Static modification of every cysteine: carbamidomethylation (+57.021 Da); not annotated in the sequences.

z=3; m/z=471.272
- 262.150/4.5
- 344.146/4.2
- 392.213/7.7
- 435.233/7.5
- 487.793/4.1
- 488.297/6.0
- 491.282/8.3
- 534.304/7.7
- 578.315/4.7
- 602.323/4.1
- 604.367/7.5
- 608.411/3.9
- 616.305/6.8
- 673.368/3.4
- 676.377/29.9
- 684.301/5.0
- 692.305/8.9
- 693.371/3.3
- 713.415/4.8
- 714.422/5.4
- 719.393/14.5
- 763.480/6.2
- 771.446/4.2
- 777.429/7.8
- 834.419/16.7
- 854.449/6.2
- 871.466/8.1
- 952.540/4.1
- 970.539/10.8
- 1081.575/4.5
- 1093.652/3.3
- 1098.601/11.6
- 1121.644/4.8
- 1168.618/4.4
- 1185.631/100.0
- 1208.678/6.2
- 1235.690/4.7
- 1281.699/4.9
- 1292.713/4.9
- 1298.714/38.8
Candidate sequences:
1. LLSQVVRPQESR 99%
Modified residues: none; Theoretical neutral mass: 1410.7943 Da; Cleavages seen: 7 of 11; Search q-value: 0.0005; Taxon: Mus musculus
Peak labels:
262.150 y2
616.305 y5
854.449 y7-NH3
871.466 y7
952.540 y8-H2O
970.539 y8
1081.575 y9-NH3
1098.601 y9
1168.618 y10-NH3
1185.631 y10
1281.699 y11-NH3
1298.714 y11

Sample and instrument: Sample from Mus musculus. Protein digestion was performed with trypsin. Acquired on timsTOF Pro 2. Processing: isotope clusters collapsed and converted to charge 1; other peaks left as measured.